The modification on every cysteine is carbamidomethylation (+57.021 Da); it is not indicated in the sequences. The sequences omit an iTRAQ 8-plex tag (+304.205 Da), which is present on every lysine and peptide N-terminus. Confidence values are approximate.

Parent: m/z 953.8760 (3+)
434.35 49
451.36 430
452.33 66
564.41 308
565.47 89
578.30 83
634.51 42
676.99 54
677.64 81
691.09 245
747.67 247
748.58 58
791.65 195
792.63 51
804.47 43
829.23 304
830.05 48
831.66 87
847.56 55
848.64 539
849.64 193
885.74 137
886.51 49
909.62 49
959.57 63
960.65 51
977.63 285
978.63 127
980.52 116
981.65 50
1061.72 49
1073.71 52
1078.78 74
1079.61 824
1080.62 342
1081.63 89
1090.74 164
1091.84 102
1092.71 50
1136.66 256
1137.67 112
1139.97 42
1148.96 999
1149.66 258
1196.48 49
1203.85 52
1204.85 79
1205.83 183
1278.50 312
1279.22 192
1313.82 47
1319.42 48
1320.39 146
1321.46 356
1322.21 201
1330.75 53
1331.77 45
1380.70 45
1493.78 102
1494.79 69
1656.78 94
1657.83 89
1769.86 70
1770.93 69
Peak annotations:
* 451.36 = y1
* 452.33 = y1 isotope
* 564.41 = y2
* 565.47 = y2 isotope
* 634.51 = b3
* 677.64 = y3
* 691.09 = b10^2+
* 747.67 = b11^2+
* 791.65 = y4
* 792.63 = y4 isotope
* 829.23 = b12^2+
* 831.66 = y5-NH3
* 848.64 = y5
* 849.64 = y5 isotope
* 885.74 = b13^2+
* 909.62 = b5
* 959.57 = y6-H2O
* 977.63 = y6
* 978.63 = y6 isotope
* 980.52 = b6
* 981.65 = b6 isotope
* 1061.72 = b7-H2O
* 1073.71 = y7-NH3
* 1079.61 = b7
* 1080.62 = b7 isotope
* 1090.74 = y7
* 1091.84 = y7 isotope
* 1136.66 = b8
* 1137.67 = b8 isotope
* 1148.96 = b18^2+
* 1203.85 = y8
* 1204.85 = y19-H2O^2+
* 1380.70 = b10
* 1493.78 = b11
* 1494.79 = b11 isotope
* 1656.78 = b12
* 1657.83 = b12 isotope
* 1769.86 = b13
* 1770.93 = b13 isotope
Putative IDs: {"ESIQM(ox)AVGPFLYILEGNLLK": 0.99}
Mods: oxidation on M5
Chemical formula: C118[13C]14H215N29[15N]2O36S
Calculated monoisotopic mass: 2858.6077 Da
Bond coverage: 15 of 19
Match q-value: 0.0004
Precursor neutral mass: 2858.606 Da
Order taken from the database: E1-I3, Q4-M5, P9-F10

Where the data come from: The sample material stems from Rattus rattus. Sample details: material: INS-1E insulinoma cells; strain: INS-1E. Digest: trypsin. Recorded with CID fragmentation (instrument: LTQ Orbitrap Velos). Fragment masses are of low resolution, good to about 0.5 m/z.